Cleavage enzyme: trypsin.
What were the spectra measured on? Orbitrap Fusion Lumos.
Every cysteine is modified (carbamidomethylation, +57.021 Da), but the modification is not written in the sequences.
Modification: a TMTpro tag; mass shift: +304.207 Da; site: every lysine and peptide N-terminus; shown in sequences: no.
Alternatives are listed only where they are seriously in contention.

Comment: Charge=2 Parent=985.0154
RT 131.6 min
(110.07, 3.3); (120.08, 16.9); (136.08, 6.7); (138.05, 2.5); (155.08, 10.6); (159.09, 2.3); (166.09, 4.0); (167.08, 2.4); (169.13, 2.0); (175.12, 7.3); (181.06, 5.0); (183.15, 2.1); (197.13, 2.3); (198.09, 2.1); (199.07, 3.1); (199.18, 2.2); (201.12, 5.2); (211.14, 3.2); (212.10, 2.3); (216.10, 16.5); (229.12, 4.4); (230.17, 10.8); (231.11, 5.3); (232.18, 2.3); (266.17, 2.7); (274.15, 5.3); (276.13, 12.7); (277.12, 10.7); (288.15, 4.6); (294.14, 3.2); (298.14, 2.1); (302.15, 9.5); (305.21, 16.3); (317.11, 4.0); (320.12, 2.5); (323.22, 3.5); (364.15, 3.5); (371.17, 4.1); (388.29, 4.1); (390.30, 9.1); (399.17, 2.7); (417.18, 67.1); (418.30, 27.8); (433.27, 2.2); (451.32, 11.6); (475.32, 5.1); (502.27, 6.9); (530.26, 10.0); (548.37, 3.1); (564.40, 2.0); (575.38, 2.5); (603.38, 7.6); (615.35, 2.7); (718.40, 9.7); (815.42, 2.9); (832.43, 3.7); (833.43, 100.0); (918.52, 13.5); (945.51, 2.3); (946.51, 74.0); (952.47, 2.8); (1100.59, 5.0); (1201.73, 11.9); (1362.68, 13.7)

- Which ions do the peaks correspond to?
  [(166.09, "y1"), (294.14, "y2"), (418.30, "b1"), (475.32, "b2"), (603.38, "b3"), (718.40, "b4"), (833.43, "b5"), (946.51, "b6"), (1100.59, "b8"), (1362.68, "b10"), (276.13, "y2-H2O"), (277.12, "y2-NH3"), (364.15, "y3-NH3"), (815.42, "b5-H2O"), (390.30, "a1"), (575.38, "a3"), (918.52, "a6"), (155.08, "int PG"), (183.15, "int LP-CO"), (198.09, "int SQ-H2O"), (201.12, "int IS"), (211.14, "int LP"), (216.10, "int SQ"), (229.12, "int DL"), (302.15, "int PGF"), (320.12, "int GFD"), (417.18, "int PGFD"), (530.26, "int PGFDL"), (120.08, "F immonium"), (305.21, "tag ion")]

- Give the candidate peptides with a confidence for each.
  IGQDDLPGFDLISQF
ID confidence: 99%

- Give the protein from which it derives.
  Collagen alpha-1(IX) chain (Col9a1, Q05722), residues 49 to 63.

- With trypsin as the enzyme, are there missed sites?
  Missed sites: 0.

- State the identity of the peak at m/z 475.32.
  Ion b2 is the peak at m/z 475.32: the first 2 residues (IG), charge 1+.

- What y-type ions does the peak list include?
  y1 and y2.